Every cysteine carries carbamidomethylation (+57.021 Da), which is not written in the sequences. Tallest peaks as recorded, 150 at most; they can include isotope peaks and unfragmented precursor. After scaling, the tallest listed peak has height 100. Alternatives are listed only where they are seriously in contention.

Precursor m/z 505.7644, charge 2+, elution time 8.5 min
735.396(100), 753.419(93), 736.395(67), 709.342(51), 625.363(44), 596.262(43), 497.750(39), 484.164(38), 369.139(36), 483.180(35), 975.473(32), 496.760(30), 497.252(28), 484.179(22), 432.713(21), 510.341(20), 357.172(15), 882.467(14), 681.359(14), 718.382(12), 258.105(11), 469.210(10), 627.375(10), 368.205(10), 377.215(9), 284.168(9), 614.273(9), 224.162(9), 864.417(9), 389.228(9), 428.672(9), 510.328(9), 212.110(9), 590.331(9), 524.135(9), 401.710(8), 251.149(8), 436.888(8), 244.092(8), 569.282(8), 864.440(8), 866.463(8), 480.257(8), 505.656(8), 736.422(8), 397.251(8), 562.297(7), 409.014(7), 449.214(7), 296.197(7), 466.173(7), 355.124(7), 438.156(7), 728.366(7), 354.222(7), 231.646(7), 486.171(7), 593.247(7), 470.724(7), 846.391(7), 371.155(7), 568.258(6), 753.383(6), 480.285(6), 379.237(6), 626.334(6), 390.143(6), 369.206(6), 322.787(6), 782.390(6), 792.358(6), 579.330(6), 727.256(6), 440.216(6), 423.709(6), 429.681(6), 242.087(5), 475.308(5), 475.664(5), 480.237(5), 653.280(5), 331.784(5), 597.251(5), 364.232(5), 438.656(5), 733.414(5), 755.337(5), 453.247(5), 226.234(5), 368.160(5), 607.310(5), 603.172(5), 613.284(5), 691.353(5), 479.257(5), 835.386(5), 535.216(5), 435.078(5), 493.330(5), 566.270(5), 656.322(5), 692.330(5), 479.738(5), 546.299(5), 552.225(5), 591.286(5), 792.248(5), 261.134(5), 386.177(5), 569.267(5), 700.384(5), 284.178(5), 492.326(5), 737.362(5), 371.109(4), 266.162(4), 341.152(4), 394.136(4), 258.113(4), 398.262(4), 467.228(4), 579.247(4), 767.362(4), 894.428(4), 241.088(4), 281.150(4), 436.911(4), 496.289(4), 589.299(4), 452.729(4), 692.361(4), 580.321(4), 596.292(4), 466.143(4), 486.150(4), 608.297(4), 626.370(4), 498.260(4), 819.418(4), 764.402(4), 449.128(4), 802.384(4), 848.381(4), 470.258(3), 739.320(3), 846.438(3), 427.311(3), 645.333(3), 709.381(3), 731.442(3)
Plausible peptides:
  QEQDLLHK 0.99
Mods: none
Monoisotopic mass: 1009.5193 Da
Mass error: -5.0 ppm
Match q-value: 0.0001
Taxon: Bos taurus
Peaks accounted for: 284.168 (y2); 397.251 (y3); 510.341 (y4); 625.363 (y5); 753.419 (y6); 377.215 (y6²⁺); 882.467 (y7); 258.105 (b2); 614.273 (b5); 864.417 (b7); 432.713 (b7²⁺); 266.162 (y2-H2O); 492.326 (y4-H2O); 735.396 (y6-H2O); 368.205 (y6-H2O²⁺); 864.440 (y7-H2O); 368.160 (b3-H2O); 369.139 (b3-NH3); 483.180 (b4-H2O); 484.164 (b4-NH3); 596.262 (b5-H2O); 597.251 (b5-NH3); 709.342 (b6-H2O); 846.391 (b7-H2O); 423.709 (b7-H2O²⁺); 496.760 (parent-H2O²⁺); 497.252 (parent-NH3²⁺); 244.092 (internal QD); 251.149 (internal LH); 357.172 (internal QDL); 364.232 (internal LLH); 470.258 (internal QDLL); 479.257 (internal DLLH); 484.179 (b4-H2O+i); 626.370 (y5+i); 736.395 (y6-H2O+i)

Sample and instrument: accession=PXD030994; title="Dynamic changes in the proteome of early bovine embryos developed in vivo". Taxon: Bos taurus. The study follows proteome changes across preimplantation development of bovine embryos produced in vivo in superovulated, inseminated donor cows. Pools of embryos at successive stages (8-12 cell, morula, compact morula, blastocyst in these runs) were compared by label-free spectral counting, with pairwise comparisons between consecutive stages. Recorded for this sample: strain: Holstein (donor dams); material: pooled embryos; setting: developed in vivo; time: blastocyst. Proteins were digested with trypsin. The peptides were measured on timsTOF Pro.